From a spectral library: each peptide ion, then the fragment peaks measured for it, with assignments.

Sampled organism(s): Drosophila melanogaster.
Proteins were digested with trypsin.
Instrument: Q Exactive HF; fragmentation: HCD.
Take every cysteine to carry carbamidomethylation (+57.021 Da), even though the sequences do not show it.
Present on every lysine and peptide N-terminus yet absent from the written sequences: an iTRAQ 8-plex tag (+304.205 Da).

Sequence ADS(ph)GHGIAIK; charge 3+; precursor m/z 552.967
110.063:415
110.070:9999 H immonium
128.106:394
139.085:333
141.091:428
141.101:433
143.099:2153
143.117:1372
145.108:1188
147.108:1106
149.115:442
161.109:541
163.096:301
163.110:443
166.100:373
173.127:7665
201.122:3110
201.181:3899
203.181:1035
205.188:1235
219.192:2780
221.192:893
223.199:418
272.158:1567
300.801:435
305.207:623 tag ion
363.690:544
376.243:533 b(1)
406.195:401 b(6)-H3PO4²⁺
451.310:2871 y(1)
491.267:507 b(2)
564.392:357 y(2)
617.310:2678 b(4)-H3PO4
635.429:1365 y(3)
805.537:369 y(5)
1056.617:379
Certainty: high